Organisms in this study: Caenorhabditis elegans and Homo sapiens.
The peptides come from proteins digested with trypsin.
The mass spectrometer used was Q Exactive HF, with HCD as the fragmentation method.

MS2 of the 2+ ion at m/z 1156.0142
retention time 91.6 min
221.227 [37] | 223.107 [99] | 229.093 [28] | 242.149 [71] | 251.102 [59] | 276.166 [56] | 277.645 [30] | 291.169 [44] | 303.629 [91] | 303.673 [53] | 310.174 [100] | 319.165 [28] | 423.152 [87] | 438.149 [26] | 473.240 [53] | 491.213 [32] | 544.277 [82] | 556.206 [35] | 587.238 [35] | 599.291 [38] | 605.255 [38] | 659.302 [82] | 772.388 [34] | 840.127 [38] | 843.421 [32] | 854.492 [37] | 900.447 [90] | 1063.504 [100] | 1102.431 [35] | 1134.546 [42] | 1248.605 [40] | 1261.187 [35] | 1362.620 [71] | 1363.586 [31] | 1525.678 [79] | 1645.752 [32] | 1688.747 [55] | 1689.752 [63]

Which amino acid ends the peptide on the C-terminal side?
K = lysine.

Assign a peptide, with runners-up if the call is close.
  SYGDSLYYNNAYGALDAYYK (almost certain, 99%)

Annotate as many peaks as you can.
310.174 (y2); 473.240 (y3); 544.277 (y4); 659.302 (y5); 772.388 (y6); 843.421 (y7); 900.447 (y8); 1063.504 (y9); 1134.546 (y10); 1248.605 (y11); 1362.620 (y12); 1525.678 (y13); 1688.747 (y14); 251.102 (b2); 423.152 (b4); 605.255 (b6-18); 223.107 (a2); 229.093 (internal NN); 242.149 (internal GAL); 1689.752 (y14 M+1)